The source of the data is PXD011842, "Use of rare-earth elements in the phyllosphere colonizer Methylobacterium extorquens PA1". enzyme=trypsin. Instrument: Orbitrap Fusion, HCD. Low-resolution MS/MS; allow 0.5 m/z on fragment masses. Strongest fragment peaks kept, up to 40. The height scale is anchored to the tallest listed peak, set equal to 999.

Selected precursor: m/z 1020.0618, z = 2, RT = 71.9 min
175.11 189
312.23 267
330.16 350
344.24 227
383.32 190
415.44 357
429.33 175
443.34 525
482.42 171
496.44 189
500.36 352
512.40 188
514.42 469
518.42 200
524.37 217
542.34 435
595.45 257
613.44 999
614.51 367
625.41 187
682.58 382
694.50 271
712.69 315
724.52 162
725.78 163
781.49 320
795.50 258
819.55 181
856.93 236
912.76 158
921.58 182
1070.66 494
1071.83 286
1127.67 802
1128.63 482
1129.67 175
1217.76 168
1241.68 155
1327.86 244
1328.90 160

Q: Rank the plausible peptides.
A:
1. VTEIVAVSIGPQQAQETLR, probability 99%

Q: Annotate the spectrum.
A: 613.44 (b6), 1127.67 (y10), 443.34 (b4), 1070.66 (y9), 1128.63 (y10 13C), 514.42 (a5), 542.34 (b5), 614.51 (b6 13C), 500.36 (y4-H2O), 330.16 (b3), 781.49 (b8-H2O), 712.69 (b7), 1071.83 (y9 13C), 694.50 (b7-H2O), 312.23 (b3-H2O), 595.45 (b6-H2O), 1327.86 (y12), 524.37 (b5-H2O), 518.42 (y4), 175.11 (y1), 1328.90 (y12 13C), 912.76 (b9)

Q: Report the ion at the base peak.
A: The peak at m/z 613.44 is b6: the first 6 residues (VTEIVA), charge 1+.